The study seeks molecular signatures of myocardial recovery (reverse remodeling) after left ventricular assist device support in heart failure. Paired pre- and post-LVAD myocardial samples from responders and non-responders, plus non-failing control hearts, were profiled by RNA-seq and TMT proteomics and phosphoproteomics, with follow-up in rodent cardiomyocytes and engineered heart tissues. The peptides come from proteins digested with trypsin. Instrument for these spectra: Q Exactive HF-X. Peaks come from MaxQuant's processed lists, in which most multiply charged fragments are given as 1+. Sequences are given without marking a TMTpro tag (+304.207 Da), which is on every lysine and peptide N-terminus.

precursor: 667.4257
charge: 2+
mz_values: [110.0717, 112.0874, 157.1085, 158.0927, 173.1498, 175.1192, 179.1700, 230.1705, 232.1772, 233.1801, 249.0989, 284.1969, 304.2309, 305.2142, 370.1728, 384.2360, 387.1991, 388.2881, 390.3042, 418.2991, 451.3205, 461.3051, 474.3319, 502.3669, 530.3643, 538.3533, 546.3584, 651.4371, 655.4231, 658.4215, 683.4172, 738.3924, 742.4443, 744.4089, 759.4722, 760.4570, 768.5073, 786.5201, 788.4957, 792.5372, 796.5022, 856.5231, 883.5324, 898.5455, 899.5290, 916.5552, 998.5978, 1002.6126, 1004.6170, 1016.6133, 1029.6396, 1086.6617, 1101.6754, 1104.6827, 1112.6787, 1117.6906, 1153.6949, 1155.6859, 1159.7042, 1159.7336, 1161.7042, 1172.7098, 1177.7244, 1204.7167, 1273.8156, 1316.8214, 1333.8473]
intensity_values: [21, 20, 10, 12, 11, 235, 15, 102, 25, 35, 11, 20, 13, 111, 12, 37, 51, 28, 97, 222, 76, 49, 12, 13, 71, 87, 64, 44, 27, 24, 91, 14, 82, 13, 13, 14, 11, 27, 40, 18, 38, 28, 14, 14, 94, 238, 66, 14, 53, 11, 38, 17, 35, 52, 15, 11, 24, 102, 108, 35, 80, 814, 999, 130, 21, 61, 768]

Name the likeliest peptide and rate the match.
LGAHLSK, high, 90%

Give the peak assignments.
[(451.3205, "y1"), (538.3533, "y2"), (651.4371, "y3"), (788.4957, "y4"), (916.5552, "y6"), (418.2991, "b1"), (546.3584, "b3"), (683.4172, "b4"), (796.5022, "b5"), (883.5324, "b6"), (898.5455, "y6-H2O"), (899.5290, "y6-NH3"), (390.3042, "a1"), (655.4231, "a4"), (768.5073, "a5"), (658.4215, "precursor-H2O²⁺"), (1333.8473, "precursor"), (110.0717, "imm. H"), (305.2142, "cleaved tag")]

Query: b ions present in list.
b1, b3, b4, b5 and b6.

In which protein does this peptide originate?
SKI family transcriptional corepressor 2 (SKOR2, Q2VWA4), residues 1008 to 1014.